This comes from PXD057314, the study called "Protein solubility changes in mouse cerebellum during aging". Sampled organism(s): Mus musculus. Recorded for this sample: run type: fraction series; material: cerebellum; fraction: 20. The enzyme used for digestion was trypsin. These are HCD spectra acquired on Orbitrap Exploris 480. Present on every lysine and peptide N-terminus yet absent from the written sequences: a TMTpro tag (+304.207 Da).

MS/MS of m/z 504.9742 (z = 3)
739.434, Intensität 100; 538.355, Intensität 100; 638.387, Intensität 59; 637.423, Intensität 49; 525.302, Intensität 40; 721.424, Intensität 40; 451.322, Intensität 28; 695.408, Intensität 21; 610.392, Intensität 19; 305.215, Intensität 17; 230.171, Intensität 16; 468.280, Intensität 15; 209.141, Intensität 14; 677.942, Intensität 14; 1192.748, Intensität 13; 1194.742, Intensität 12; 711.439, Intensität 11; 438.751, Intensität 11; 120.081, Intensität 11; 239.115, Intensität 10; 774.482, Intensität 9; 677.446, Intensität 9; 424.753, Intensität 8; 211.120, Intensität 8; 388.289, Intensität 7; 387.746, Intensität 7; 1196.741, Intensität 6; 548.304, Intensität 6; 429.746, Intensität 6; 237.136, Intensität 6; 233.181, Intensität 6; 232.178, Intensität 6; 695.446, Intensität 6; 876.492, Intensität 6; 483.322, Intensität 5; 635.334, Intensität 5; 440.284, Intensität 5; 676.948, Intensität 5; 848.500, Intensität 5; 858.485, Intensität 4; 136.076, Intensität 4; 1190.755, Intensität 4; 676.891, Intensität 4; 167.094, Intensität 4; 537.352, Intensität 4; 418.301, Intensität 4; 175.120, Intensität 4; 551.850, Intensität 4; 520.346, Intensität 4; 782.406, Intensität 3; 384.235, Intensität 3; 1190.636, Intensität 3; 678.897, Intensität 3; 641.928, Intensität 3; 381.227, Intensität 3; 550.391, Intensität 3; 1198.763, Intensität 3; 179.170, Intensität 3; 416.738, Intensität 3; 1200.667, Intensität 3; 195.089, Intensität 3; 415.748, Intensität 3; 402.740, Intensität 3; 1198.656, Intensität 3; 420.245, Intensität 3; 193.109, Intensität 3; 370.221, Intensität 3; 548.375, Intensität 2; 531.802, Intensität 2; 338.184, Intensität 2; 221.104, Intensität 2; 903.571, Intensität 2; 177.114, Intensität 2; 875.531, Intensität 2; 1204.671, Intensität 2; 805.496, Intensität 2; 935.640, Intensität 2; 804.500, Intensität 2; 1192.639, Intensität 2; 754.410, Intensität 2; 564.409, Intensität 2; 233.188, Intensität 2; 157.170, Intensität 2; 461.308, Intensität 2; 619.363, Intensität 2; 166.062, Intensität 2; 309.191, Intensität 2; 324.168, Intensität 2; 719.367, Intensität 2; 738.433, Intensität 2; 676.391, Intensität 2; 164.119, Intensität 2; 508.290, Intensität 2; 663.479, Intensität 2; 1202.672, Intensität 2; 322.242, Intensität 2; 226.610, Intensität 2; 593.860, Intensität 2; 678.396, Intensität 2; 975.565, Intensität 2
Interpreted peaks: {"imm(Y)": 136.076, "internal HV-CO": 209.141, "internal TH-CO": 211.120, "internal TH-H2O": 221.104, "internal HV": 237.136, "internal TH": 239.115, "intact tag": 305.215, "internal HVS": 324.168, "internal THV": 338.184, "y(4)++": 387.746, "b(5)-H2O++": 429.746, "b(5)++": 438.751, "a(1)": 440.284, "y(1)": 451.322, "b(1)": 468.280, "y(2)-H2O": 520.346, "b(2)": 525.302, "b(7)++": 531.802, "y(2)": 538.355, "a(3)": 610.392, "y(3)": 637.423, "b(3)": 638.387, "a(4)": 711.439, "b(4)-H2O": 721.424, "b(4)": 739.434, "y(4)": 774.482, "a(5)": 848.500, "b(5)-H2O": 858.485, "y(5)": 875.531, "b(5)": 876.492, "b(6)": 975.565}
Shortlist:
1) YGLTHVSK 0.99
PTMs: only the fixed ones
Intensity explained: 67%
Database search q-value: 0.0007
Protein's organism: Mus musculus
Stretches of unproven order: none